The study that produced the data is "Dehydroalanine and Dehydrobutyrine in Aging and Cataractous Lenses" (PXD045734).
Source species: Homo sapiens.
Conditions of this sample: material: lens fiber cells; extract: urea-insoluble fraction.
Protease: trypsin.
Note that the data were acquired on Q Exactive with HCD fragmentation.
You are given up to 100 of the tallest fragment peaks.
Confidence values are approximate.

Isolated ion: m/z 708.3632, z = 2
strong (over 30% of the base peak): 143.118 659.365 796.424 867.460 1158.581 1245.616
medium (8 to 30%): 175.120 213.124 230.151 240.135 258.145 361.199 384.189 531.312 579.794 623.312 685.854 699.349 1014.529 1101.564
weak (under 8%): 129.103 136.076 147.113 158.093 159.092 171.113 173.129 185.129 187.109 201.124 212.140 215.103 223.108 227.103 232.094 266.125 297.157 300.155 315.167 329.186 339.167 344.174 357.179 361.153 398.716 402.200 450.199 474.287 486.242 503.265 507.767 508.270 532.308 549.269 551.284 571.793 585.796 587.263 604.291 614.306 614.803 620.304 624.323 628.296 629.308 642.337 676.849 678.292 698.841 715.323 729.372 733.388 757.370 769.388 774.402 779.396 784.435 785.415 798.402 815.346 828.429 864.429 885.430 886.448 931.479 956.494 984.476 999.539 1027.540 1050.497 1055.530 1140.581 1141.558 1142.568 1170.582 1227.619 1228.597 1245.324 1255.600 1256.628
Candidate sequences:
- [+57.0215]-LSGSFAHQGLWR (moderate)
Neutral mass: 1414.712 Da
Fragment ions:
143.118 a1+
158.093 y1-NH3+
159.092 Imm-W
171.113 b1+
175.120 y1+
230.151 a2+
232.094 int SGS
240.135 b2-H2O+
258.145 b2+
266.125 int HQ
297.157 b3-H2O+
315.167 b3+
344.174 y2-NH3+
361.199 y2+
384.189 b4-H2O+
398.716 y6++
402.200 b4+
474.287 y3+
507.767 y8++
549.269 b5+
551.284 y9++
579.794 y10++
614.306 y11-H2O++
614.803 y11-NH3++
620.304 b6+
623.312 y11++
642.337 y5-NH3+
659.365 y5+
729.372 a7+
757.370 b7+
779.396 y6-NH3+
796.424 y6+
867.460 y7+
885.430 b8+
1014.529 y8+
1027.540 a10+
1055.530 b10+
1101.564 y9+
1140.581 y10-H2O+
1141.558 y10-NH3+
1142.568 y10-NH3+ M+1
1158.581 y10+
1228.597 y11-NH3+
1245.616 y11+